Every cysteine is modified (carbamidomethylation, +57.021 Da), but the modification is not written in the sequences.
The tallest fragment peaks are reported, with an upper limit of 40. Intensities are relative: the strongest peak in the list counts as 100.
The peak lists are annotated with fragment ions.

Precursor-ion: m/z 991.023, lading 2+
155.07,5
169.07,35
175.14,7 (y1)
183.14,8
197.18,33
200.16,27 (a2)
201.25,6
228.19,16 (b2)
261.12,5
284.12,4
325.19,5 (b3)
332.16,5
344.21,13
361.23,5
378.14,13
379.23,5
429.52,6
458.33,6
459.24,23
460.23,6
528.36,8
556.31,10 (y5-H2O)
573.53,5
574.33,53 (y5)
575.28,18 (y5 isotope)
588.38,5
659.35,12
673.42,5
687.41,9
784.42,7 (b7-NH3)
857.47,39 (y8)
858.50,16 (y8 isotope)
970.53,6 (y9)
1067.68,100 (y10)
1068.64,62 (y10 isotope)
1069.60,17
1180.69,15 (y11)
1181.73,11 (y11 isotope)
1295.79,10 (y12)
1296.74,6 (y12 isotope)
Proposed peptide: NIPVFDDLPLPADTANLR
Chance of being right: 0.99
Modifications: none; Calculated monoisotopic mass: 1980.0316 Da; Cleavages seen: 9 of 17; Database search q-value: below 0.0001; From protein: Peroxynitrite isomerase 2 (MSMEG_5792, A0R4D2); Position in protein: 31-48; Taxon: Mycolicibacterium smegmatis; Precursor neutral mass: 1980.031 Da; Residues the ladder does not order: N1-I2, V4-D6, P11-D13, T14-L17

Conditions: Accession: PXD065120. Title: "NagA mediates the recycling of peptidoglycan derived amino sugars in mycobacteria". Biological source: Mycolicibacterium smegmatis. Sample details: material: whole cells; medium: Middlebrook 7H9; time: mid-exponential phase (OD600 0.8); genotype: wild type. The digestion used trypsin. Source instrument: Orbitrap Fusion. MS2 resolution: low (0.5 m/z tolerance).